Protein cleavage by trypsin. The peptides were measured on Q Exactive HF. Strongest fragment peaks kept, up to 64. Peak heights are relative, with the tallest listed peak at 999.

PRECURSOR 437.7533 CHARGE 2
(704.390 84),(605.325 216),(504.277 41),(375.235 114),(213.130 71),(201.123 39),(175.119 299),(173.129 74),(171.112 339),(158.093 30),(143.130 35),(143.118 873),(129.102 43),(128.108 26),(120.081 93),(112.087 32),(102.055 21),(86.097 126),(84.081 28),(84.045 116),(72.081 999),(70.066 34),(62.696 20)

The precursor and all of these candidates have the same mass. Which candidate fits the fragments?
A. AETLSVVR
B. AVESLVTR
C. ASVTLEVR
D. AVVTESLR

D, which is AVVTESLR. Matching the b and y ions to the spectrum gives 1 for A, 4 for B, 1 for C and 6 for D.

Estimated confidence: 99%
Fragment matches: 175.119 [y1] | 375.235 [y3] | 504.277 [y4] | 605.325 [y5] | 704.390 [y6] | 171.112 [b2] | 158.093 [y1-NH3] | 143.118 [a2] | 173.129 [int(VT-CO)] | 201.123 [int(VT)] | 72.081 [Imm-V] | 84.045 [Imm-E-H2O] | 86.097 [Imm-L/I] | 102.055 [Imm-E] | 112.087 [Imm-R-NH3]